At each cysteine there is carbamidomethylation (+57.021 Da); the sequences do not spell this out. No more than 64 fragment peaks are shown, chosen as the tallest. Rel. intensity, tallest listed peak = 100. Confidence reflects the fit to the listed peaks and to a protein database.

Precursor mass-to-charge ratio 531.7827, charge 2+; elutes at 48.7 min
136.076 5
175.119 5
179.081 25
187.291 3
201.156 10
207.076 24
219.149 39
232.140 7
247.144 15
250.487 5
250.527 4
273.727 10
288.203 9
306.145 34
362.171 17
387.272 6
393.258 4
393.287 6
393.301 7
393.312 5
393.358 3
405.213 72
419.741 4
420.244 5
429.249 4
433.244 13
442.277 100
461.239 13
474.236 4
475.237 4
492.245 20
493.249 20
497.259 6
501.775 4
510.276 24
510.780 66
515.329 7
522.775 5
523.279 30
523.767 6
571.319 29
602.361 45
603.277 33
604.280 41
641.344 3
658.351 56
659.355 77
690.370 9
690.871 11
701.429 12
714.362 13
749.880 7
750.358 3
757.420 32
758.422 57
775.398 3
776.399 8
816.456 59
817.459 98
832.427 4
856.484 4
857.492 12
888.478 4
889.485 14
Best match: [Carbamyl]-YVVSEPLGR, 0.90
Modified residues: carbamylation on the N-terminus | Precursor error: +0.3 ppm | Intensity explained: 36% | Backbone bonds with an ion: 7 of 8 | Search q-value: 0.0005 | Taxon: Mus musculus
Explained peaks:
mz,ion
136.076,immonium Y
175.119,y1
179.081,a1
207.076,b1
232.140,y2
306.145,b2
405.213,b3
419.741,y8-18^2
442.277,y4
474.236,b4-18
492.245,b4
522.775,precursor-18^2
571.319,y5
603.277,b5-18
658.351,y6
757.420,y7
856.484,y8

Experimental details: Sample source (organism): Mus musculus. The sample was digested using trypsin. Measured on LTQ Orbitrap (CID).